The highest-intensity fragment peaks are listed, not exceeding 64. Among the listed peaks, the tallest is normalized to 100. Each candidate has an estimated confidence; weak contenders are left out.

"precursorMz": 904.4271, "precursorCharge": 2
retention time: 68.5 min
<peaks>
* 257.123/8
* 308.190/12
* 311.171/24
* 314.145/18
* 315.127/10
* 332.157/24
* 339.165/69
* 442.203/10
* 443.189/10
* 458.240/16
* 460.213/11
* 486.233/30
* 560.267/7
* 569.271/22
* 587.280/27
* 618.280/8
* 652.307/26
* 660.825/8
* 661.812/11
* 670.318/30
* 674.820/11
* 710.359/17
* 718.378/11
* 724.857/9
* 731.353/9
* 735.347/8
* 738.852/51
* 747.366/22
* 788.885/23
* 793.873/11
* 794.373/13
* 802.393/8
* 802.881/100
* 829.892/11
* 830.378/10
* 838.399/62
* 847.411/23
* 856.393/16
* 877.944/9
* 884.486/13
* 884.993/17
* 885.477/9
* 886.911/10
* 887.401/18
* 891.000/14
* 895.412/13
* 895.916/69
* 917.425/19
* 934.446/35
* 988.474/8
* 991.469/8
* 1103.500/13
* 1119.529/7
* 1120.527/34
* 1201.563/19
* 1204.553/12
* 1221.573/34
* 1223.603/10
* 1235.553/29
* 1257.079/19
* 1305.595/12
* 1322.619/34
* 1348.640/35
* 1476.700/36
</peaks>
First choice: (-17.03)-QNLFTTWSHHLQQAN, 0.99
Modifications: cyclisation to pyroglutamate on the N-terminus
Formula: C81H114N24O24
Precursor error: -2.3 ppm
Protein match: Cytoplasmic dynein 1 heavy chain 1 (DYNC1H1, Q14204)
Residues: 3526-3540
Measured neutral mass: 1806.840 Da
Residues the ladder does not order: Q1-L3
Marked peaks: 802.881 is b13++, 339.165 is b3, 895.916 is prec-NH3++, 838.399 is b14++, 738.852 is b12++, 1476.700 is b12, 934.446 is y8, 1348.640 is b11, 1221.573 is y10, 1322.619 is y11, 1120.527 is y9, 486.233 is b4, 670.318 is b6-H2O, 1235.553 is b10, 587.280 is b5, 332.157 is y3, 311.171 is a3, 847.411 is y7, 569.271 is b5-H2O, 917.425 is y8-NH3, 314.145 is y3-H2O, 710.359 is y6, 458.240 is a4, 856.393 is b7-H2O, 794.373 is b13-NH3++, 1103.500 is y9-NH3, 1305.595 is y11-NH3, 1204.553 is y10-NH3, 460.213 is y4, 661.812 is y11++, 793.873 is b13-H2O++, 829.892 is b14-NH3++, 674.820 is b11++, 442.203 is y4-H2O, 315.127 is y3-NH3, 443.189 is y4-NH3, 618.280 is b10++, 257.123 is internal QQ, 735.347 is y12++

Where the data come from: In terms of species, the sample is from Homo sapiens. The spectra were recorded with HCD fragmentation.